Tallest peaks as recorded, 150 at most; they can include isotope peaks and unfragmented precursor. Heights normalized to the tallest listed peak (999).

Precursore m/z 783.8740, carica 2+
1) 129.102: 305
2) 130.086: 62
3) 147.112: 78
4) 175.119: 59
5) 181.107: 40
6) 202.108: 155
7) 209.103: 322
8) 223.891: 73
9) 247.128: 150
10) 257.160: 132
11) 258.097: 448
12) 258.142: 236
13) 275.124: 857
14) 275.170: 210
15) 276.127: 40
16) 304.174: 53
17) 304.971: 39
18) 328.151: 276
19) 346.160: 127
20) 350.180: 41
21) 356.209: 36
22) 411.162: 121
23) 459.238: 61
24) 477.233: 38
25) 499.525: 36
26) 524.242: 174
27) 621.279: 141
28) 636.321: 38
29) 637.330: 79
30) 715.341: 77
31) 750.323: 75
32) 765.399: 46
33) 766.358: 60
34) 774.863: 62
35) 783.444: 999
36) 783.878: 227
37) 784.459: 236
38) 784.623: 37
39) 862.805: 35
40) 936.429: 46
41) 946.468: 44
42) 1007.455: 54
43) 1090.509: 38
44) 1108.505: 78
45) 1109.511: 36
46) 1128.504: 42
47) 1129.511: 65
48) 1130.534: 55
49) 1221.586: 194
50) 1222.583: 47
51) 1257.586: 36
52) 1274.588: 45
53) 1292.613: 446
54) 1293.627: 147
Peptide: HHALTASVEGSSDQK (confidence 99%)
Modifications: none
Formula: C64H103N21O25
Mass error: -6.3 ppm
Share of listed intensity explained: 61%
Bond coverage: 11 of 14
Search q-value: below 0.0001
From protein: UDP-N-acetylglucosamine transferase subunit ALG13 (Alg13, Q9D8C3)
Protein positions: 391-405
Protein's organism: Mus musculus
Order not shown by the fragments: S7-V8, G10-S11, S12-D13
Peak labels: 129.102 = y1-H2O, 130.086 = y1-NH3, 147.112 = y1, 181.107 = int. HA-CO, 209.103 = int. HA, 247.128 = a2, 257.160 = y2-H2O, 258.142 = y2-NH3, 275.124 = b2, 275.170 = y2, 276.127 = b2 isotope, 328.151 = b3-H2O, 346.160 = b3, 459.238 = b4, 477.233 = y4, 621.279 = y6, 715.341 = y14++, 750.323 = y7, 774.863 = parent-H2O++, 783.878 = parent++, 936.429 = y9, 946.468 = b9, 1007.455 = y10, 1090.509 = b11, 1108.505 = y11, 1109.511 = y11 isotope, 1221.586 = y12, 1222.583 = y12 isotope, 1292.613 = y13, 1293.627 = y13 isotope

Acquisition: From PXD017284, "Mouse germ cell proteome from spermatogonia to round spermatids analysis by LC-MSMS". The analysed material came from Mus musculus. Sample details: material: male germ cells; fraction: fraction 1. Proteolysis was carried out with trypsin. Acquired on Q Exactive HF with HCD.